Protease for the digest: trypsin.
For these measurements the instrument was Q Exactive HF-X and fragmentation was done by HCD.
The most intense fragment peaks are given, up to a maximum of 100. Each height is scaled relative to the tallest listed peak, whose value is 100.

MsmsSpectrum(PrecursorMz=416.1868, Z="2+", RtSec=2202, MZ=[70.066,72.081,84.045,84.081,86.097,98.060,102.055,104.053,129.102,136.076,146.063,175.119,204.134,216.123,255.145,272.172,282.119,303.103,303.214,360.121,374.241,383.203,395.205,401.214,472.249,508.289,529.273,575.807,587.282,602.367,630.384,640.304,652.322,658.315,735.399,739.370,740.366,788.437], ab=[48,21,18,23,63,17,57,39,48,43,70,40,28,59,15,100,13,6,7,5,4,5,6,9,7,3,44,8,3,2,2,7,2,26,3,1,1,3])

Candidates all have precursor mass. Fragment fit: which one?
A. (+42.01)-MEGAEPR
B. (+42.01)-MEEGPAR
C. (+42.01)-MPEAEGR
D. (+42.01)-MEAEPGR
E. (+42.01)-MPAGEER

The answer is A, (+42.01)-MEGAEPR. Tally of matched b and y ions: 8 for A, 4 for B, 2 for C, 4 for D and 2 for E.

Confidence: confident
Peak assignments: 70.066 is imm P, 84.045 is imm E-18, 102.055 is imm E, 104.053 is imm M, 146.063 is a1, 175.119 is y1, 255.145 is y2-17, 272.172 is y2, 303.103 is b2, 360.121 is b3, 383.203 is y3-18, 401.214 is y3, 472.249 is y4, 529.273 is y5, 640.304 is y6-18, 658.315 is y6